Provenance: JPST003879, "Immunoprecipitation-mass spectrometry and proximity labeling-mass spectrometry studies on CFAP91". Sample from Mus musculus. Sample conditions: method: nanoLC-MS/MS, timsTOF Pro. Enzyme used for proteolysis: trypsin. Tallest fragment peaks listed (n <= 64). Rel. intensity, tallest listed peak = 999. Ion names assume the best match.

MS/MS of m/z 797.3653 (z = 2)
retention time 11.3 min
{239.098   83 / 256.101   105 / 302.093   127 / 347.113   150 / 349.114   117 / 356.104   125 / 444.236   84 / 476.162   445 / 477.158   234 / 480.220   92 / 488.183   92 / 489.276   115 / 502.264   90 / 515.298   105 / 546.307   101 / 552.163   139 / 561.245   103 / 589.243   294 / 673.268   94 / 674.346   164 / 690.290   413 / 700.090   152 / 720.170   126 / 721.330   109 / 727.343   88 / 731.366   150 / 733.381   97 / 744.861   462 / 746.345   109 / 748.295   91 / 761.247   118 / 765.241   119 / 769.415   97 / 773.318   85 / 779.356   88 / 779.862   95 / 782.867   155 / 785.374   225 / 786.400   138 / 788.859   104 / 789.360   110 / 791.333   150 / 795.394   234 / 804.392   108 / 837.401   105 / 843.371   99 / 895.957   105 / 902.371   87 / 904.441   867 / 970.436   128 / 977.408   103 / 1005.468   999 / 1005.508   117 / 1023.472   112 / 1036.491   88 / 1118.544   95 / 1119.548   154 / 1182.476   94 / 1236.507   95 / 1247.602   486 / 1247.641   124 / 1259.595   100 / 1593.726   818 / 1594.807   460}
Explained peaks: {"674.346": "y6", "904.441": "y8 +TE", "1005.468": "y9 +T", "1247.602": "y11 +EL", "347.113": "b2 +C(+57.02)W", "476.162": "b3 +E", "589.243": "b4 +L", "690.290": "b5 +T", "791.333": "b6 +T", "977.408": "b8 +EG", "785.374": "y7-18", "773.318": "b6-18", "902.371": "b7-18", "561.245": "a4", "788.859": "prec-17^2", "1593.726": "prec", "789.360": "prec-17^2 13C"}
Hits: {"C(+57.02)WELTTEGEEIAR": 0.99}
Chemical formula: C67H104N18O25S
Monoisotopic mass: 1592.7141 Da
Precursor mass error: +1.2 ppm
Bonds covered: 7 of 12
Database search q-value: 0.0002
Precursor neutral mass: 1592.716 Da
Residues the ladder does not order: C1-W2, E9-R13